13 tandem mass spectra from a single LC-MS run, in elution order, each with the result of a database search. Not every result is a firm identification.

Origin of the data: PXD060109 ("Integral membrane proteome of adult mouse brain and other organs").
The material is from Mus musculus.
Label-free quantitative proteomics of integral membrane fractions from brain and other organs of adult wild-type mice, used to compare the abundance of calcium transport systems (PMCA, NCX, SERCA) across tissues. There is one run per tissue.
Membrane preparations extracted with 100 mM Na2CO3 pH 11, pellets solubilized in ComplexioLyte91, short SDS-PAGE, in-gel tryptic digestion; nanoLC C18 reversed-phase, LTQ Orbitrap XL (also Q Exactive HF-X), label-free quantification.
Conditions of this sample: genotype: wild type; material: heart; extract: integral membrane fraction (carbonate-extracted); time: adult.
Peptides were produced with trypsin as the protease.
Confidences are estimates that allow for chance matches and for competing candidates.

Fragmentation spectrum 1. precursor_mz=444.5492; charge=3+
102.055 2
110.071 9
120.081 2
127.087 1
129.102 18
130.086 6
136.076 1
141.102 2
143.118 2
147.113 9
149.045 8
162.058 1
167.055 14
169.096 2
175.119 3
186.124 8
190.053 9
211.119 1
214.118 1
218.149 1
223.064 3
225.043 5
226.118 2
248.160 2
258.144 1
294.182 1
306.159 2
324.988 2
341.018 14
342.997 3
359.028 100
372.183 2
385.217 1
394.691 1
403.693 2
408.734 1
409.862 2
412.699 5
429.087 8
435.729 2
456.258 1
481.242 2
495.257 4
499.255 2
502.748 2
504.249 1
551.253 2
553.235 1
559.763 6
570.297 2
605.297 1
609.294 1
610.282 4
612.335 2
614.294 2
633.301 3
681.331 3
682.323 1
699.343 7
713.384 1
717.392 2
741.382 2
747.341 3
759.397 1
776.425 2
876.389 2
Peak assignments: 102.06 = E immonium; 110.07 = H immonium; 120.08 = F immonium; 129.10 = y1-H2O+; 130.09 = y1-NH3+; 147.11 = y1+; 186.12 = a2+; 214.12 = b2+; 294.18 = y2+; 456.26 = b4+; 495.26 = y4+; 502.75 = y8++; 551.25 = y9-NH3++; 559.76 = y9++; 609.29 = y10++; 610.28 = y5+; 747.34 = y6+; 876.39 = y7+
Match: NVNKEHN[+0.9840]SNFK
Probability: 0.95
Precursor error: -0.6 ppm
Matched intensity: 25%

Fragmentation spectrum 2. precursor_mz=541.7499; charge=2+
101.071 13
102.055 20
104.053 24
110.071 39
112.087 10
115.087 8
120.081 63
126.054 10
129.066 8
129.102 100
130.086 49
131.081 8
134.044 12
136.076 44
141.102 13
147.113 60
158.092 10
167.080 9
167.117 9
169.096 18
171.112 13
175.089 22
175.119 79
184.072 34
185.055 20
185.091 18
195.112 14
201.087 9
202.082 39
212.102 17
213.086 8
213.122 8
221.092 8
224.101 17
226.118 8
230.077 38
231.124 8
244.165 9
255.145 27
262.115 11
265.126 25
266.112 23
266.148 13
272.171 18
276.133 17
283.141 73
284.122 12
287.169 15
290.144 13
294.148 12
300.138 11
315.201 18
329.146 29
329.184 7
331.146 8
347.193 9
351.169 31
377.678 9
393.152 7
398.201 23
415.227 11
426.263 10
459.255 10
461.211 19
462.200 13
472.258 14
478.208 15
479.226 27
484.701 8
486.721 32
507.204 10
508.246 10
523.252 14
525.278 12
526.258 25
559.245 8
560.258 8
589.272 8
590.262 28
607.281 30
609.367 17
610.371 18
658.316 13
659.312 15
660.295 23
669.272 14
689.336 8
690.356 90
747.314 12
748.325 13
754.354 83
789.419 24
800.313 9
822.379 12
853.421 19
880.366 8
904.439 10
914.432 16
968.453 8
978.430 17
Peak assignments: 101.07 = Q immonium; 104.05 = M immonium; 120.08 = F immonium; 129.10 = y1-H2O+; 130.09 = y1-NH3+; 147.11 = y1+; 202.08 = a2+; 230.08 = b2+; 287.17 = y3-CH4SO+; 294.15 = y2+; 329.15 = b3+; 351.17 = y3+; 377.68 = y6++; 415.23 = y4-CH4SO+; 461.21 = FQQG internal; 462.20 = y4-NH3+; 479.23 = y4+; 590.26 = y5-NH3+; 607.28 = y5+; 690.36 = y6-CH4SO+; 754.35 = y6+; 789.42 = y7-CH4SO+; 853.42 = y7+; 968.45 = y8+
Match: NS[+27.9949]VFQQGM[+15.9949]K
Probability: 0.45
Competing matches: [+27.9949]-NSVFQQGM[+15.9949]K (0.40)

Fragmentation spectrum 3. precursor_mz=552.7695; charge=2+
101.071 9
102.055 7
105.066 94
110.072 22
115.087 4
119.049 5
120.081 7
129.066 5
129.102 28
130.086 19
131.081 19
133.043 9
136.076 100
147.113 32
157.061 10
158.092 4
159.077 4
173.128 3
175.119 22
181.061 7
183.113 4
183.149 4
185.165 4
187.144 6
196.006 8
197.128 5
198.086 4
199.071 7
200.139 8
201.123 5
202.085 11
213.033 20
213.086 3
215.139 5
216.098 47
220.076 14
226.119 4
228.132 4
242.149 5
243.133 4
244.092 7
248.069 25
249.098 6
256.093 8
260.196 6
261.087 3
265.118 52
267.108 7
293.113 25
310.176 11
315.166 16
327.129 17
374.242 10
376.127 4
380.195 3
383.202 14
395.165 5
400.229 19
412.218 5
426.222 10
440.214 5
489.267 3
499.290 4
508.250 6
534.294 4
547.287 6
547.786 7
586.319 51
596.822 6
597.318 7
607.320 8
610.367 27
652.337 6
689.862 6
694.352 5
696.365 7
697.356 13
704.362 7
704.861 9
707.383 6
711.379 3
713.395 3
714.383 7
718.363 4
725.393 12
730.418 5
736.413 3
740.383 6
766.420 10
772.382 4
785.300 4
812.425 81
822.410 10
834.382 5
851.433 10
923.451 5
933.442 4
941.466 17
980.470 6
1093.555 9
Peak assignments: 101.07 = Q immonium; 102.06 = E immonium; 136.08 = Y immonium; 158.09 = y1-NH3+; 175.12 = y1+; 265.12 = a2+; 293.11 = b2+; 383.20 = y3-NH3+; 400.23 = y3+; 610.37 = y5+; 707.38 = y6-H2O+; 725.39 = y6+; 812.43 = y7+; 923.45 = y8-H2O+; 941.47 = y8+
Match: YESS[+27.9949]PLPQR
Probability: 0.90
Precursor error: -0.3 ppm
Matched intensity: 32%

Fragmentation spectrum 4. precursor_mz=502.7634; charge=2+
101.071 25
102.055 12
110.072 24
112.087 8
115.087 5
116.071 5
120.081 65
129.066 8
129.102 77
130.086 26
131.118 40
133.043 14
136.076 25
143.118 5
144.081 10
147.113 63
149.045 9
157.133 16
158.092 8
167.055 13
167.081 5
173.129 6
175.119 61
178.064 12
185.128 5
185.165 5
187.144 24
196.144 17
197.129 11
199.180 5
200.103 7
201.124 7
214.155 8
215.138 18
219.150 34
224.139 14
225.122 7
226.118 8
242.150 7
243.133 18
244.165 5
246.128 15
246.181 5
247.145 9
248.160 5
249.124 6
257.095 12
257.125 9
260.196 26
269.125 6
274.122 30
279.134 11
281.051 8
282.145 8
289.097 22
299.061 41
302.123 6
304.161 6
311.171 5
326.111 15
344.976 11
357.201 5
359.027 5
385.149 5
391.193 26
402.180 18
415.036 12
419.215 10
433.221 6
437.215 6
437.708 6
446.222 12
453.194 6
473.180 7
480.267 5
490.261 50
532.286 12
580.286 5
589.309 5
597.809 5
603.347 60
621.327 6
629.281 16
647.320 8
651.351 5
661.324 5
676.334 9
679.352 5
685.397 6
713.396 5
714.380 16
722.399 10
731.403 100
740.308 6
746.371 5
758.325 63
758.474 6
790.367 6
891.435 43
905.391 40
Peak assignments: 101.07 = Q immonium; 112.09 = R-NH3 immonium; 133.04 = C(cam) immonium; 158.09 = y1-NH3+; 175.12 = y1+; 246.13 = a2+; 274.12 = b2+; 304.16 = y2+; 357.20 = y6-H2O++; 385.15 = b3-NH3+; 391.19 = y3+; 402.18 = b3+; 437.22 = y7-H2O++; 437.71 = y7-NH3++; 446.22 = y7++; 490.26 = y4+; 603.35 = y5+; 713.40 = y6-H2O+; 714.38 = y6-NH3+; 731.40 = y6+; 891.44 = y7+
Match: IC[+57.0215]QIVST[+27.9949]R
Probability: 0.70
Competing matches: IC[+57.0215]QIVS[+27.9949]TR (0.15)

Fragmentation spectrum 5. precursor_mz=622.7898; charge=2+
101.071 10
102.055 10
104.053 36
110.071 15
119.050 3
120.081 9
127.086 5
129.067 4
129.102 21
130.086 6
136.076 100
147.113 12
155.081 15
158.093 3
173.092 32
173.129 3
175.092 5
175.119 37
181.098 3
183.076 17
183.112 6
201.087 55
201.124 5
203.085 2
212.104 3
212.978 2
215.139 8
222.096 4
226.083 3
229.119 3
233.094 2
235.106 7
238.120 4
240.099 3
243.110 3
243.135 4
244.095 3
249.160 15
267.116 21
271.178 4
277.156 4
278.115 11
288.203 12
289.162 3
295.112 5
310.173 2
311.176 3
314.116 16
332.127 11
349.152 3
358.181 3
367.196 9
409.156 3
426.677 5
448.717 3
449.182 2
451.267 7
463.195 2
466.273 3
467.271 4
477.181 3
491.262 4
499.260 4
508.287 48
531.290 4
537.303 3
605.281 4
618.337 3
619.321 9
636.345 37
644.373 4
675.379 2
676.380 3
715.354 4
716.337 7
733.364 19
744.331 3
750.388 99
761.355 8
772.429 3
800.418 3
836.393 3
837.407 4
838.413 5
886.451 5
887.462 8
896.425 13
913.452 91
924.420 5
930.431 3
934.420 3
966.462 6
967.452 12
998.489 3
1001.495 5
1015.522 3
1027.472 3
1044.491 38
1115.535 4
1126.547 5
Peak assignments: 101.07 = Q immonium; 102.06 = a1+; 104.05 = M immonium; 136.08 = Y immonium; 158.09 = y1-NH3+; 173.09 = a2+; 175.12 = y1+; 183.08 = b2-H2O+; 201.09 = b2+; 203.09 = AM internal; 243.11 = NQ internal; 249.16 = YI-CO internal; 267.12 = MY-CO internal; 271.18 = y2-NH3+; 277.16 = YI internal; 278.12 = YN internal; 288.20 = y2+; 295.11 = MY internal; 314.12 = b3-H2O+; 332.13 = b3+; 349.15 = QGY internal; 409.16 = MYN internal; 448.72 = y7-NH3++; 451.27 = y3+; 463.20 = YNQG internal; 477.18 = b4-H2O+; 491.26 = y4-NH3+; 508.29 = y4+; 619.32 = y5-NH3+; 636.35 = y5+; 733.36 = y6-NH3+; 750.39 = y6+; 896.43 = y7-NH3+; 913.45 = y7+; 1027.47 = y8-NH3+; 1044.49 = y8+; 1115.54 = y9+
Match: EAMYNQGYIR
Probability: 0.99
Precursor error: -0.4 ppm
Matched intensity: 71%
Peptide ends: one end was not made by the enzyme

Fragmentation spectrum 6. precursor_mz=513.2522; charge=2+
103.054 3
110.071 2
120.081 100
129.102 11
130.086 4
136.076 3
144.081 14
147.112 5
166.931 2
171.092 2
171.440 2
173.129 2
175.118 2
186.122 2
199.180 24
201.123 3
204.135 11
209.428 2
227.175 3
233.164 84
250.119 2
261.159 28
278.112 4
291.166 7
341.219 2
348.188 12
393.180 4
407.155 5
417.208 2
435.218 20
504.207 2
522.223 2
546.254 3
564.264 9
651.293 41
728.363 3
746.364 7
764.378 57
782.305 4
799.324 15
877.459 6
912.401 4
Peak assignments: 129.10 = y1-H2O+; 130.09 = y1-NH3+; 136.08 = Y immonium; 147.11 = y1+; 199.18 = a2+; 227.18 = b2+; 341.22 = b3+; 393.18 = y3+; 407.16 = NYE internal; 504.21 = y4-H2O+; 522.22 = y4+; 782.31 = y6-NH3+; 799.32 = y6+
Match: LINYEMS[+27.9949]K
Probability: 0.70

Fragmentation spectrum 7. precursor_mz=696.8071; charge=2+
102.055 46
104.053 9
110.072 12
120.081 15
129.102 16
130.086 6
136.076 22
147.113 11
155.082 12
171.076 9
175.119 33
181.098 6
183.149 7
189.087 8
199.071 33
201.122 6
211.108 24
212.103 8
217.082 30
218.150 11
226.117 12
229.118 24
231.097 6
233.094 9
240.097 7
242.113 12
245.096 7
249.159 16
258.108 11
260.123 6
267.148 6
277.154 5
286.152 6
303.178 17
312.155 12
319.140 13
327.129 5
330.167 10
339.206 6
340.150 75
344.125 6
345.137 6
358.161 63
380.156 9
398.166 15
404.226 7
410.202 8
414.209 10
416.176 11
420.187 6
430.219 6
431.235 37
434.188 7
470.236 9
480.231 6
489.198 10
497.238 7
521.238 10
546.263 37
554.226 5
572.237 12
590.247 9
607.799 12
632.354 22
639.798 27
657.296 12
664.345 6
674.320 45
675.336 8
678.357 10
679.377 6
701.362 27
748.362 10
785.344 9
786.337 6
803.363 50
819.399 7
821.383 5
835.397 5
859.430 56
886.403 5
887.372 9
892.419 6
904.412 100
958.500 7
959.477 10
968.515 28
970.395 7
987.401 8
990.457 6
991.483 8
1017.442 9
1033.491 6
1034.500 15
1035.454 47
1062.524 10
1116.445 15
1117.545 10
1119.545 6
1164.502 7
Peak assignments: 102.06 = E immonium; 104.05 = M immonium; 175.12 = y1+; 189.09 = SE-CO internal; 199.07 = SE-H2O internal; 201.12 = a2+; 211.11 = b2-H2O+; 217.08 = SE internal; 229.12 = b2+; 231.10 = TE internal; 233.09 = MT internal; 240.10 = EQ-H2O internal; 258.11 = EQ internal; 286.15 = y2-NH3+; 303.18 = y2+; 330.17 = a3+; 340.15 = b3-H2O+; 358.16 = b3+; 414.21 = y3-NH3+; 431.24 = y3+; 489.20 = b4+; 546.26 = y4+; 572.24 = b5-H2O+; 590.25 = b5+; 657.30 = y5-NH3+; 674.32 = y5+; 786.34 = y6-NH3+; 803.36 = y6+; 886.40 = y7-H2O+; 904.41 = y7+; 1017.44 = y8-H2O+; 1035.45 = y8+; 1164.50 = y9+
Match: [+27.9949]-LSEMTEQDQQR
Probability: 0.85
Precursor error: +0.7 ppm
Matched intensity: 53%

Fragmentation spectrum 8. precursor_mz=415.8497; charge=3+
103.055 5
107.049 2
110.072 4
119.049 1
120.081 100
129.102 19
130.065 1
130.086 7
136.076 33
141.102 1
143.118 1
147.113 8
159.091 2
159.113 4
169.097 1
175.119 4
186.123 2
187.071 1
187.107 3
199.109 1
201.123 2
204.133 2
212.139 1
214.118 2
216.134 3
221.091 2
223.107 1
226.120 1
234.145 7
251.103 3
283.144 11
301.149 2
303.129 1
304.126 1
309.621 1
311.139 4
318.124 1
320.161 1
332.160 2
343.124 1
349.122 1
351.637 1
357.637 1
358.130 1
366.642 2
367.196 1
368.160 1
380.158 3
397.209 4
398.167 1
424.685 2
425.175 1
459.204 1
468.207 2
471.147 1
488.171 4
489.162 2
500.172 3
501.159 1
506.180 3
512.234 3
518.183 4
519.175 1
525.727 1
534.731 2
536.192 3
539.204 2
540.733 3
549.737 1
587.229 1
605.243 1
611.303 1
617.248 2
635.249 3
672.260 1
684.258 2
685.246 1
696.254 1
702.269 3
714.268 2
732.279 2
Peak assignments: nothing assigned
Match: no confident match

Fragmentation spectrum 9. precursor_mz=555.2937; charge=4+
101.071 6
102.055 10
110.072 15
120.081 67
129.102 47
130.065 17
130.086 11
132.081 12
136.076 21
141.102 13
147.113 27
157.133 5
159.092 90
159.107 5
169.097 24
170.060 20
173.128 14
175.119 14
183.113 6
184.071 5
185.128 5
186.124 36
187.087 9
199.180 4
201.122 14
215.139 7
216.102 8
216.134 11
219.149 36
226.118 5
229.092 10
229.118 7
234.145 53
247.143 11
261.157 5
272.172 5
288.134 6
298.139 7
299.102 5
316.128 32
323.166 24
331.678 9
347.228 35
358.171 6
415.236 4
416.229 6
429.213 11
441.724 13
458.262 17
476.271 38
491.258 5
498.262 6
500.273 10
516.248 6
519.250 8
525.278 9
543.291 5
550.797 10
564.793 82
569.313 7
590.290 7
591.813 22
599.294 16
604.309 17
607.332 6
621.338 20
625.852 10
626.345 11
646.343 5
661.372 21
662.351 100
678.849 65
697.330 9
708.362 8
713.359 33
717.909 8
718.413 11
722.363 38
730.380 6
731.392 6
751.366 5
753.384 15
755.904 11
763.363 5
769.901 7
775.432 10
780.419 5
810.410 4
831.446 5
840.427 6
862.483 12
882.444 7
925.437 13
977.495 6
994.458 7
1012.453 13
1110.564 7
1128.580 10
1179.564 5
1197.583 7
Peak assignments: 102.06 = E immonium; 120.08 = F immonium; 129.10 = y1-H2O+; 130.09 = y1-NH3+; 141.10 = PA-CO internal; 147.11 = y1+; 159.09 = W immonium; 169.10 = PA internal; 173.13 = SL-CO internal; 183.11 = SL-H2O internal; 201.12 = SL internal; 216.13 = y2-H2O+; 219.15 = a2+; 229.12 = ID internal; 234.15 = y2+; 247.14 = b2+; 288.13 = WE-CO internal; 298.14 = PAE internal; 316.13 = WE internal; 323.17 = y5-NH3++; 331.68 = y5++; 347.23 = y3+; 358.17 = K[+57.0215]GD internal; 415.24 = b3-NH3+; 416.23 = b7++; 429.21 = LWE internal; 458.26 = y4-H2O+; 476.27 = y4+; 500.27 = b9++; 516.25 = SLWE internal; 564.79 = b10++; 604.31 = b5+; 621.34 = b11++; 662.35 = y5+; 678.85 = b12++; 713.36 = b13-H2O++; 722.36 = b13++; 769.90 = b14-H2O++; 775.43 = y6+; 831.45 = b7+; 977.50 = y8+; 1110.56 = b10-H2O+; 1128.58 = b10+
Match: FVK[+57.0215]GDARPAEIDSLWEISK
Probability: 0.65
Competing matches: FVKGD[+57.0215]ARPAEIDSLWEISK (0.05)

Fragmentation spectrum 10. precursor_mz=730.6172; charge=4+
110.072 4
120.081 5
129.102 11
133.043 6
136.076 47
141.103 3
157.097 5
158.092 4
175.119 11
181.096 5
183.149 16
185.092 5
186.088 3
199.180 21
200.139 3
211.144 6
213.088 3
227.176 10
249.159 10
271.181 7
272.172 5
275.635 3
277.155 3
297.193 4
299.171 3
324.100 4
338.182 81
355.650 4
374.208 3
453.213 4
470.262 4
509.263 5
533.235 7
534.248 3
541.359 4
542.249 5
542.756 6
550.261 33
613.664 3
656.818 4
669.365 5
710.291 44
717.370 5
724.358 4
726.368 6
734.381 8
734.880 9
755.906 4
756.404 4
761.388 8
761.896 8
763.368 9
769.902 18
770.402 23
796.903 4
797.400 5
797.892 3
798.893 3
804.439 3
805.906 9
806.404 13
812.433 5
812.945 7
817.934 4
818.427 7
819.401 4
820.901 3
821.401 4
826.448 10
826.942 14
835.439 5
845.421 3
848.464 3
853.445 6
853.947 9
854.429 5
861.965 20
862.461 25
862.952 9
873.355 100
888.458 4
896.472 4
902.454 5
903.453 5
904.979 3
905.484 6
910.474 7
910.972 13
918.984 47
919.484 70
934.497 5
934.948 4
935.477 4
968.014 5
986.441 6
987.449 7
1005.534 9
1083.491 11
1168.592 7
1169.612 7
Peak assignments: 110.07 = H immonium; 133.04 = C(cam) immonium; 136.08 = Y immonium; 158.09 = y1-NH3+; 175.12 = y1+; 183.15 = PL-CO internal; 185.09 = PD-CO internal; 186.09 = NA internal; 199.18 = a2+; 211.14 = PL internal; 213.09 = PD internal; 227.18 = b2+; 249.16 = LY-CO internal; 275.64 = y4++; 277.16 = LY internal; 299.17 = NAL internal; 324.10 = YC[+57.0215] internal; 338.18 = y2+; 355.65 = y5++; 374.21 = PLY internal; 453.21 = y3+; 470.26 = b4+; 533.24 = y4-NH3+; 542.25 = y8++; 542.76 = y8++ iso1; 550.26 = y4+; 710.29 = y5+; 726.37 = p-NH3++++; 734.38 = b12++; 734.88 = b12++ iso1; 761.39 = b13-NH3++; 761.90 = b13-NH3++ iso1; 769.90 = b13++; 770.40 = b13++ iso1; 817.93 = b14-NH3++; 826.45 = b14++; 826.94 = b14++ iso1; 835.44 = b7+; 853.45 = b15-NH3++; 853.95 = b15-NH3++ iso1; 861.97 = b15++; 862.46 = b15++ iso1; 873.36 = y6+; 910.47 = b16-NH3++; 910.97 = b16-NH3++ iso1; 918.98 = b16++; 919.48 = b16++ iso1; 934.50 = b8+; 986.44 = y7+; 987.45 = y7+ iso1; 1005.53 = b9+; 1083.49 = y8+; 1168.59 = b10+
Match: IIENLHDVAYK[+57.0215]NALANPLYC[+57.0215]PDYR
Probability: 0.70

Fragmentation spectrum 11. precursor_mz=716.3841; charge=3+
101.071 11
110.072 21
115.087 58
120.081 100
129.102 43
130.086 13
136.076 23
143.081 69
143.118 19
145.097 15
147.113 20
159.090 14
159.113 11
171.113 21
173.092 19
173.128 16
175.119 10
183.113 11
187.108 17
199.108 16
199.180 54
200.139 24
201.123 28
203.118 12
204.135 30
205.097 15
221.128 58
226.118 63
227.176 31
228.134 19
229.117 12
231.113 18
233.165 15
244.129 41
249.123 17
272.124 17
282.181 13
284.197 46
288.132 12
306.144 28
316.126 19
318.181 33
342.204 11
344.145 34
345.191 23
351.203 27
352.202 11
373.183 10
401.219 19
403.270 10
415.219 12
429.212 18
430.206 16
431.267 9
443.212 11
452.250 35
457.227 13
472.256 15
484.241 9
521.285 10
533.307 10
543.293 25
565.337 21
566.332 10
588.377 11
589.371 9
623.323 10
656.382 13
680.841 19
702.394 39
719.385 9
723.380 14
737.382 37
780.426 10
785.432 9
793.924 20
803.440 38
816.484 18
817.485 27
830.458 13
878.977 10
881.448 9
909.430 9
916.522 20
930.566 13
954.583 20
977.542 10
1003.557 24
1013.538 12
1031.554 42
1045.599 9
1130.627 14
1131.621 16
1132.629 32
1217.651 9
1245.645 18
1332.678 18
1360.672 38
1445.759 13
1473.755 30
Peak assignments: 110.07 = H immonium; 115.09 = a2+; 120.08 = F immonium; 129.10 = y1-H2O+; 130.09 = y1-NH3+; 143.08 = b2+; 143.12 = GL-CO internal; 145.10 = AT-CO internal; 147.11 = y1+; 171.11 = GL internal; 173.09 = AT internal; 187.11 = y2-NH3+; 199.18 = LI-CO internal; 201.12 = LD-CO internal; 204.14 = y2+; 205.10 = FG internal; 221.13 = TF-CO internal; 226.12 = b3-H2O+; 227.18 = LI internal; 229.12 = LD internal; 231.11 = TF-H2O internal; 244.13 = b3+; 249.12 = TF internal; 284.20 = GLI internal; 288.13 = TFG-H2O internal; 306.14 = TFG internal; 318.18 = FGL internal; 342.20 = ILD internal; 344.15 = LDD internal; 351.20 = y3+; 373.18 = b4-H2O+; 430.21 = b5-H2O+; 431.27 = FGLI internal; 443.21 = LDDV internal; 452.25 = y4+; 457.23 = ILDD internal; 543.29 = b6-H2O+; 565.34 = y5+; 623.32 = y11++; 656.38 = b7-H2O+; 680.84 = y12++; 702.39 = y6+; 737.38 = y13++; 785.43 = y7-H2O+; 793.92 = y14++; 803.44 = y7+; 878.98 = y16++; 916.52 = y8+; 1013.54 = y9-H2O+; 1031.55 = y9+; 1130.63 = y10+; 1131.62 = y10+ iso1; 1245.65 = y11+; 1360.67 = y12+; 1445.76 = b14+; 1473.76 = y13+
Match: AATFGLILDDVS[+27.9949]LTHLTFGK
Probability: 0.90
Precursor error: -0.3 ppm
Matched intensity: 70%

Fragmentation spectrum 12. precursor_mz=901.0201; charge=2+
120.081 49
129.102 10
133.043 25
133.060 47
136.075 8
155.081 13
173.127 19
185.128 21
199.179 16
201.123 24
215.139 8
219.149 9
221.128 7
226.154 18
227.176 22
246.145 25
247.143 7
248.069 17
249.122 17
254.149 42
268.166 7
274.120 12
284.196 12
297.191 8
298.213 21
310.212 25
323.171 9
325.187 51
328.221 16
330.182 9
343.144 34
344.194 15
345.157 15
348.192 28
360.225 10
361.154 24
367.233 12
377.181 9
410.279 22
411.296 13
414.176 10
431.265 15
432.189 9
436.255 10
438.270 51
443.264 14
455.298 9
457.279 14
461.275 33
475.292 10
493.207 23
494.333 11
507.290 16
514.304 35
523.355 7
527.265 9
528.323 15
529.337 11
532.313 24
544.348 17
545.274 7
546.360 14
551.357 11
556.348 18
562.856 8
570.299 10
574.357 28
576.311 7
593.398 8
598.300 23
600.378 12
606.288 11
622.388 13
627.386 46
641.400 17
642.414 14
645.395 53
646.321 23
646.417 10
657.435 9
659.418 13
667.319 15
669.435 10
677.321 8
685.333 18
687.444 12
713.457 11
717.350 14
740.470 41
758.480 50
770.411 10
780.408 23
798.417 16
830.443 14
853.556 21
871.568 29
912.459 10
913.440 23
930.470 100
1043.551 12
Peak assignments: 120.08 = F immonium; 133.04 = C(cam) immonium; 133.06 = y1+; 199.18 = a2+; 227.18 = b2+; 246.15 = y2+; 254.15 = PGV internal; 268.17 = LPG internal; 284.20 = VLA internal; 298.21 = LAL internal; 310.21 = b3-H2O+; 325.19 = PGVA internal; 328.22 = b3+; 330.18 = TFV-H2O internal; 343.14 = LC[+57.0215]S-H2O internal; 345.16 = ALC[+57.0215] internal; 348.19 = TFV internal; 360.23 = FVL internal; 361.15 = LC[+57.0215]S internal; 367.23 = LPGV internal; 431.27 = FVLA internal; 432.19 = ALC[+57.0215]S internal; 438.27 = PGVAL internal; 457.28 = b4-H2O+; 461.28 = LTFV internal; 475.29 = b4+; 493.21 = y4+; 556.35 = b5-H2O+; 574.36 = b5+; 598.30 = PGVALC[+57.0215] internal; 606.29 = y5+; 669.44 = b6-H2O+; 677.32 = y6+; 687.44 = b6+; 740.47 = b7-H2O+; 758.48 = b7+; 853.56 = b8-H2O+; 871.57 = b8+; 912.46 = y9-H2O+; 913.44 = y9-NH3+; 930.47 = y9+; 1043.55 = y10+
Match: LLTFVLALPGVALC[+57.0215]SLN
Probability: 0.99
Precursor error: +2.1 ppm
Matched intensity: 55%
Peptide ends: one end was not made by the enzyme

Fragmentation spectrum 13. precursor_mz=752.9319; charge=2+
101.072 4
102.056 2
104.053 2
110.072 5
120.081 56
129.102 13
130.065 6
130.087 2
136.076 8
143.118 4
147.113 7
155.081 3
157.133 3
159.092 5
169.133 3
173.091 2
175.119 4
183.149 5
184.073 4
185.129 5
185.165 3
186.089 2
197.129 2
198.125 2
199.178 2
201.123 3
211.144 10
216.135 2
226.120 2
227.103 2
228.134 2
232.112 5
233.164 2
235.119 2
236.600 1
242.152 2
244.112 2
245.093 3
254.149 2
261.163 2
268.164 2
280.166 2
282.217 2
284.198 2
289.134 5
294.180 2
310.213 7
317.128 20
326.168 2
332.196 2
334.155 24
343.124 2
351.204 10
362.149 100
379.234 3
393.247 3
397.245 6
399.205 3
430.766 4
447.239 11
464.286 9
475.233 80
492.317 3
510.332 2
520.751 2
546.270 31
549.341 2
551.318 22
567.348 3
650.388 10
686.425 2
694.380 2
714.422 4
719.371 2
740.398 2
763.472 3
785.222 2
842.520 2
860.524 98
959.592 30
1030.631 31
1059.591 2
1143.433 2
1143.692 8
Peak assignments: 120.08 = F immonium; 129.10 = y1-H2O+; 130.09 = y1-NH3+; 147.11 = y1+; 157.13 = LA-CO internal; 159.09 = W immonium; 169.13 = VP-CO internal; 183.15 = PL-CO internal; 185.13 = LA internal; 197.13 = VP internal; 201.12 = SL internal; 211.14 = PL internal; 268.16 = AVP internal; 284.20 = LAV internal; 294.18 = y2+; 310.21 = VPL internal; 332.20 = FLA internal; 334.16 = a2+; 351.20 = y3+; 362.15 = b2+; 397.25 = PLVS internal; 430.77 = y8++; 447.24 = a3+; 464.29 = y4+; 475.23 = b3+; 510.33 = PLVSL internal; 546.27 = b4+; 551.32 = y5+; 567.35 = PLVSLG internal; 650.39 = y6+; 763.47 = y7+; 842.52 = y8-H2O+; 860.52 = y8+; 959.59 = y9+; 1030.63 = y10+
Match: [+27.9949]-WFLAVPLVSLGFK
Probability: 0.90
Precursor error: +0.2 ppm
Matched intensity: 79%